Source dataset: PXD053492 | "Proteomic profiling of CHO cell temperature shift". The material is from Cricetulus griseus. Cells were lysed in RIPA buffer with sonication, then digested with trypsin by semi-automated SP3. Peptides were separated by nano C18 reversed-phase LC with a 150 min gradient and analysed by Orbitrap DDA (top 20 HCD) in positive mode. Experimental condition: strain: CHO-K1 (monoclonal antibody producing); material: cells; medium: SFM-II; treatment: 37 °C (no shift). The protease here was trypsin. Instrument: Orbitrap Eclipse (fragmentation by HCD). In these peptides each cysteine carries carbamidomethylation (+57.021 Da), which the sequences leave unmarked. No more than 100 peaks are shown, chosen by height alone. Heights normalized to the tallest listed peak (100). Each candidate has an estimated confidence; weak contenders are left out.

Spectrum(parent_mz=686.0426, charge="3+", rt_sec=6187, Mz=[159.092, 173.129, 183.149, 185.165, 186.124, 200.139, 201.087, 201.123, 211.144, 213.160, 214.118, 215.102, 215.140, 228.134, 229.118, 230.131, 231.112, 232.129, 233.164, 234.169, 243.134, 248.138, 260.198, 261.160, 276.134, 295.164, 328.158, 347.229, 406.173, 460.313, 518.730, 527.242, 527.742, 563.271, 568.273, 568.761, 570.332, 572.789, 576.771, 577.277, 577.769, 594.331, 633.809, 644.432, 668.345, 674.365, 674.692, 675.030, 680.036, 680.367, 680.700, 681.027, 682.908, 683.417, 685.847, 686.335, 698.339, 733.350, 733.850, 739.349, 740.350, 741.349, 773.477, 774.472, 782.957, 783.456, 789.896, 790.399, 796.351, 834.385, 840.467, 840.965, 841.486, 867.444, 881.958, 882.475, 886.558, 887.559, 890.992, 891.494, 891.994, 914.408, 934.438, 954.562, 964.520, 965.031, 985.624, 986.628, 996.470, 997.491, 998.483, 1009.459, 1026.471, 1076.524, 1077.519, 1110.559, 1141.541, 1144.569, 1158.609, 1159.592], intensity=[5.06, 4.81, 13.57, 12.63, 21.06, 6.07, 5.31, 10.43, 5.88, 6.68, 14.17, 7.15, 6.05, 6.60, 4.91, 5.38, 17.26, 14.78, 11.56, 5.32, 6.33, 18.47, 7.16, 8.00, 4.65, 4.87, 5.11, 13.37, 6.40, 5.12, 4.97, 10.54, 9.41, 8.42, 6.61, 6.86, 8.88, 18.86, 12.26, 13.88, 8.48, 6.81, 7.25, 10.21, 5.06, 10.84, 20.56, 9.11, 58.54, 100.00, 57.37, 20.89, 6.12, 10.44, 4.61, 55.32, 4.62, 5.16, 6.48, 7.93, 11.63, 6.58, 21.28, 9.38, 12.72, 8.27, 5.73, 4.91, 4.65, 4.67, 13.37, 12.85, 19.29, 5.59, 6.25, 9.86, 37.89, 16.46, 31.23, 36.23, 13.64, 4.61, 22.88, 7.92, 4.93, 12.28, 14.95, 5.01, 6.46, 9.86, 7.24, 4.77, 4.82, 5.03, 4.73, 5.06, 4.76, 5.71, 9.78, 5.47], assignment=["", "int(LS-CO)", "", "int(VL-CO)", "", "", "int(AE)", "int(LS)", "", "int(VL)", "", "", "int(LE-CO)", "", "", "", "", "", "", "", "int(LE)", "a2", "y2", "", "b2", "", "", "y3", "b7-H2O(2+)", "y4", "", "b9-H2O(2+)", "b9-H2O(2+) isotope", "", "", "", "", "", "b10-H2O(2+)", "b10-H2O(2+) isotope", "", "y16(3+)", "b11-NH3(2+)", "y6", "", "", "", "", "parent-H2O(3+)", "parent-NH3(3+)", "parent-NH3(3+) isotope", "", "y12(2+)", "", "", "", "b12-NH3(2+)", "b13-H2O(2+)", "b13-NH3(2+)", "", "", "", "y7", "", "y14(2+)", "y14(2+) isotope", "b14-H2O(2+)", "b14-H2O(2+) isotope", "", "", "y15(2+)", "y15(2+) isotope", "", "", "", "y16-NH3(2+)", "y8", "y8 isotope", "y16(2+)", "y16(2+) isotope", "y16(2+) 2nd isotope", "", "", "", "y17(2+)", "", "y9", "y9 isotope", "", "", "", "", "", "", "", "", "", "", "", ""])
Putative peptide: QFTDAEHNKVLEALLSLK, probability 90%
Modifications: none
Elemental formula: C92H150N24O29
Monoisotopic mass: 2055.1001 Da
Precursor mass error: +2.9 ppm
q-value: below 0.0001
Residues whose order the peaks leave open: A5-E6, H7-K9, A13-L14, L17-K18